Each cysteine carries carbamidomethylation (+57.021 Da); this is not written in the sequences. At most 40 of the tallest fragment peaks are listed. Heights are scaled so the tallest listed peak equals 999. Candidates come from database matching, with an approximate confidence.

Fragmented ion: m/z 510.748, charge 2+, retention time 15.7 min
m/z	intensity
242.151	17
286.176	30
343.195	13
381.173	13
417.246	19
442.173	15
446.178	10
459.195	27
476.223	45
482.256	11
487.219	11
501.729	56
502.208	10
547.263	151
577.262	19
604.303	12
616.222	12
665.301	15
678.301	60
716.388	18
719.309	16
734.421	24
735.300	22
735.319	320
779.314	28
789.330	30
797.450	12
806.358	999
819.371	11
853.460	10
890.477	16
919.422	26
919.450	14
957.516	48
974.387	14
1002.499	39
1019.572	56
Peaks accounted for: {"476.22": "y3+", "547.26": "y4+", "678.30": "y5+", "735.32": "y6+", "806.36": "y7+", "919.45": "y8+", "286.18": "b3+", "343.20": "b4+", "459.20": "y3-NH3+", "789.33": "y7-NH3+", "242.15": "internal IAG"}
Best match: TIAGMAWDR - very strong
Molecular formula: C44H69N13O13S
Monoisotopic mass: 1019.4859 Da
Taxon: Akkermansia muciniphila

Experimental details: The sample analysed here came from Akkermansia muciniphila ATCC BAA-835. Sample conditions: strain: ATCC BAA-835; treatment: monoculture; medium: BHI base medium; material: cell pellet; time: 24 h. Digestion of the proteins employed trypsin. Recorded on timsTOF Pro.